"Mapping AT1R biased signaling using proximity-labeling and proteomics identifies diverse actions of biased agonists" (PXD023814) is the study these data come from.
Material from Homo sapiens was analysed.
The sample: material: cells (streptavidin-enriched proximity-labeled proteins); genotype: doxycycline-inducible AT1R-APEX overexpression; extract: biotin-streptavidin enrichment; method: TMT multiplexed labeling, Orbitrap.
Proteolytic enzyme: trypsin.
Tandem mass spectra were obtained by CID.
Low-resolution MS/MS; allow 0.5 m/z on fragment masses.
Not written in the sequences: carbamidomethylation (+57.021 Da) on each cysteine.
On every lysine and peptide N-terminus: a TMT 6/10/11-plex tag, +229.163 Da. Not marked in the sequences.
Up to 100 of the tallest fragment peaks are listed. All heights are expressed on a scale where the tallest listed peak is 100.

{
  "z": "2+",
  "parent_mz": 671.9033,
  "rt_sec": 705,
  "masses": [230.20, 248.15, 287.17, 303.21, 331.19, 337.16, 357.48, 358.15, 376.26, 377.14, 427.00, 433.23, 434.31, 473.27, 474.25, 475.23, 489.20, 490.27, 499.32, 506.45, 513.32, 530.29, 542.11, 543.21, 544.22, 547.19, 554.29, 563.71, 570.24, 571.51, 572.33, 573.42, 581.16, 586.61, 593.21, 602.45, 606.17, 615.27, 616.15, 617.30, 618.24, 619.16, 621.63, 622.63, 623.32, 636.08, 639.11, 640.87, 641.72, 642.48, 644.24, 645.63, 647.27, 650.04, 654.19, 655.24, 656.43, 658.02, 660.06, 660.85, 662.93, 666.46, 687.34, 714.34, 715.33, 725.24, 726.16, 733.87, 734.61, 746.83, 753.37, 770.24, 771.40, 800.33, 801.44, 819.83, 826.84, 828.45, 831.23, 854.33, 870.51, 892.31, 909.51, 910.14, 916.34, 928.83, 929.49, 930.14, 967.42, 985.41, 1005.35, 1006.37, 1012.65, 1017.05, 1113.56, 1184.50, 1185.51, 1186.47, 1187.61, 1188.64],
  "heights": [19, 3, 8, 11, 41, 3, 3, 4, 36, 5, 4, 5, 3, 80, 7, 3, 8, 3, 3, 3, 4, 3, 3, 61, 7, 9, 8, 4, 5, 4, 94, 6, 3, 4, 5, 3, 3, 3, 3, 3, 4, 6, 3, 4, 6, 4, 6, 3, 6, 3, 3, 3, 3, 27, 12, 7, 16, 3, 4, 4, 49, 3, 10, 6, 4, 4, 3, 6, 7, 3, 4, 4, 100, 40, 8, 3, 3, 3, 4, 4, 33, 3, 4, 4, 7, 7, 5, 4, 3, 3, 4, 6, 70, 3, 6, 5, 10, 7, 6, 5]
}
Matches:
- TPDIDVPK (confidence 0.99)
Modified residues: only the fixed ones | Calculated mass: 1341.7910 Da | Mass error: +0.8 ppm | Intensity explained: 64% | Backbone bonds with an ion: 6 of 7 | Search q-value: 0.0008 | Species: Homo sapiens | Neutral mass: 1341.792 Da | Order taken from the database: P2-D3
Marked peaks:
771.40,b(5)
572.33,y(3)
473.27,y(2)
1012.65,y(7)
543.21,b(3)
662.93,p-H2O^2
331.19,b(1)
800.33,y(5)
376.26,y(1)
870.51,b(6)
656.43,b(4)
303.21,a(1)
687.34,y(4)
554.29,y(3)-H2O
801.44,y(5) isotope
544.22,b(3) isotope
474.25,y(2) isotope
573.42,y(3) isotope
377.14,y(1) isotope
753.37,b(5)-H2O
967.42,b(7)